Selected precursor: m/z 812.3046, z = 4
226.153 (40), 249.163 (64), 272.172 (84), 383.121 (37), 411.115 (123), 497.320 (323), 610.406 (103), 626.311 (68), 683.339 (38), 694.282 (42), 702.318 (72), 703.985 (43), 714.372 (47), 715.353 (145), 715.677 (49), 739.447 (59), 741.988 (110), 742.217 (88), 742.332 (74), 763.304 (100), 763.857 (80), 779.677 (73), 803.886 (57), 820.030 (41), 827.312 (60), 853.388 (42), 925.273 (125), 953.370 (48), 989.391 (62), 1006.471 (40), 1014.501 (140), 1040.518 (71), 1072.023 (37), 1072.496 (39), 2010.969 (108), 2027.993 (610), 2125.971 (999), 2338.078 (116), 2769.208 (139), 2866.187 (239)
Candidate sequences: {"IS[+79.9663]DSES[+79.9663]EDPPRNQAS[+79.9663]DS[+79.9663]ENEELPKPR": "speculative", "IS[+79.9663]DS[+79.9663]ESEDPPRNQAS[+79.9663]DS[+79.9663]ENEELPKPR": "speculative", "ISDS[+79.9663]ES[+79.9663]EDPPRNQAS[+79.9663]DS[+79.9663]ENEELPKPR": "speculative"}
These differ only in where the modification sits.
Precursor neutral mass: 3245.189 Da
Peak assignments for the leading candidate:
226.153 40 unknown
249.163 64 y4²⁺
272.172 84 y2
383.121 37 unknown
411.115 123 unknown
497.320 323 y4
610.406 103 y5
626.311 68 unknown
683.339 38 unknown
694.282 42 unknown
702.318 72 unknown
703.985 43 unknown
714.372 47 unknown
715.353 145 unknown
715.677 49 unknown
739.447 59 y6
741.988 110 y18³⁺
742.217 88 unknown
742.332 74 unknown
763.304 100 unknown
763.857 80 unknown
779.677 73 unknown
803.886 57 unknown
820.030 41 unknown
827.312 60 unknown
853.388 42 unknown
925.273 125 b8-H3PO4
953.370 48 unknown
989.391 62 unknown
1006.471 40 unknown
1014.501 140 unknown
1040.518 71 unknown
1072.023 37 unknown
1072.496 39 unknown
2010.969 108 unknown
2027.993 610 unknown
2125.971 999 y18-H3PO4
2338.078 116 unknown
2769.208 139 unknown
2866.187 239 unknown

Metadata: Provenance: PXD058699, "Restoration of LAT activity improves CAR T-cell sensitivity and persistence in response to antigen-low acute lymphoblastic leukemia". The material is from Homo sapiens. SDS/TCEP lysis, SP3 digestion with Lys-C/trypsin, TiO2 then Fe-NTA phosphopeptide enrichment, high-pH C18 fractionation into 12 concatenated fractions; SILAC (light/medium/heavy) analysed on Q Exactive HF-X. Protease: trypsin. Instrument: Q Exactive HF-X. Fragment peaks have been charge-reduced to 1+ wherever their charge could be determined.